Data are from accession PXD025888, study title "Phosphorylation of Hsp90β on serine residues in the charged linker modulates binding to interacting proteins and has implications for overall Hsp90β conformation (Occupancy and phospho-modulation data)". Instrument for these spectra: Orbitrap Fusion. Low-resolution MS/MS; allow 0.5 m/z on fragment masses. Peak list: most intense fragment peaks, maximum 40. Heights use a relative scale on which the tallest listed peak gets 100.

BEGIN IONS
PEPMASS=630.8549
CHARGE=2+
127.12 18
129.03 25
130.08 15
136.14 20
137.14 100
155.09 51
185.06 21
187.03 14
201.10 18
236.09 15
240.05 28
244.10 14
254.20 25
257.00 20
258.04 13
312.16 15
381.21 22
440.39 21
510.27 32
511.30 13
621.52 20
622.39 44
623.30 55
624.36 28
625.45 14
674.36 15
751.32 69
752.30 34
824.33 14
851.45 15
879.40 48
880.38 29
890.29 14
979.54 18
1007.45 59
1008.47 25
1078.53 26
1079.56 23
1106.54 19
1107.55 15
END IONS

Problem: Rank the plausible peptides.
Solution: R(+10)VDELQQQVK(+8)
Confidence: 99%

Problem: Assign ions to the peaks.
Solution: 137.14 is y1-H2O+, 751.32 is y6+ or b6+, 1007.45 is b8+, 623.30 is b5+, 155.09 is y1+, 879.40 is b7+, 510.27 is y4+, 624.36 is b5+ isotope, 1078.53 is a9+, 1008.47 is b8+ isotope, 254.20 is y2+, 381.21 is b3+, 440.39 is b7++, 1106.54 is b9+, 236.09 is y2-H2O+, 312.16 is b5++, 1107.55 is b9+ isotope, 851.45 is a7+, 511.30 is y4+ isotope